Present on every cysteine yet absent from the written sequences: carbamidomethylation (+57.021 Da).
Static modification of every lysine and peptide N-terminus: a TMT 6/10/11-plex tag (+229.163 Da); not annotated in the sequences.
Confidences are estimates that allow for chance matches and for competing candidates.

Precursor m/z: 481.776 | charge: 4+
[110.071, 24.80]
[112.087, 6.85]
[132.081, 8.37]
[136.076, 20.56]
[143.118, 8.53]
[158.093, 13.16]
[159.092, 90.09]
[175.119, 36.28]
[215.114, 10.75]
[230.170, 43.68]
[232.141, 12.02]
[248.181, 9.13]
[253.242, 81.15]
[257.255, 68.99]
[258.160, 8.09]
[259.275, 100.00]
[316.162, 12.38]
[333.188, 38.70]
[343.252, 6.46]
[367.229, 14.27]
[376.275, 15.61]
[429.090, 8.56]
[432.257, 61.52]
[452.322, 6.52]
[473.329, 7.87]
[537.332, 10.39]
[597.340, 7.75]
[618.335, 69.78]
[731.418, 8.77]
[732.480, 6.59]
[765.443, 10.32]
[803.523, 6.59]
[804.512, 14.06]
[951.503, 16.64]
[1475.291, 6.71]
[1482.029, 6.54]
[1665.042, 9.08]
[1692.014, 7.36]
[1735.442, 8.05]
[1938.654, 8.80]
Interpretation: RDKDGYIWVTGR
Assignment confidence: 0.99
Modified residues: only the fixed ones | Theoretical neutral mass: 1923.0732 Da | Explained intensity: 49% | Taxon: Mytilus galloprovincialis | Stretches of unproven order: R1-D4, G5-Y6
Peak identities: immonium R-NH3 (112.087), immonium Y (136.076), y(1)-NH3+ (158.093), immonium W (159.092), y(1)+ (175.119), y(2)-NH3+ (215.114), cleaved tag (230.170), y(2)+ (232.141), y(3)-NH3+ (316.162), y(3)+ (333.188), y(4)+ (432.257), b(6)++ (597.340), y(5)+ (618.335), y(6)+ (731.418), y(8)+ (951.503)

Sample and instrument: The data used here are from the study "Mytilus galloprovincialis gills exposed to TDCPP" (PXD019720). The sample derives from Mytilus galloprovincialis. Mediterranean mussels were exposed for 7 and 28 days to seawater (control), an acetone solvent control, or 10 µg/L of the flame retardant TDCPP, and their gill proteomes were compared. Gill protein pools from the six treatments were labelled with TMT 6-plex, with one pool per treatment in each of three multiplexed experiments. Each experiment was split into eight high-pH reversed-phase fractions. Sample details: run type: fraction series; material: gills; mixed conditions: control, solvent control (acetone) and TDCPP 10 µg/L at 7 and 28 days; extract: high pH reversed-phase peptide fraction; fraction: fraction 6. Peptides were produced with trypsin as the protease. For these measurements the instrument was LTQ Orbitrap Elite.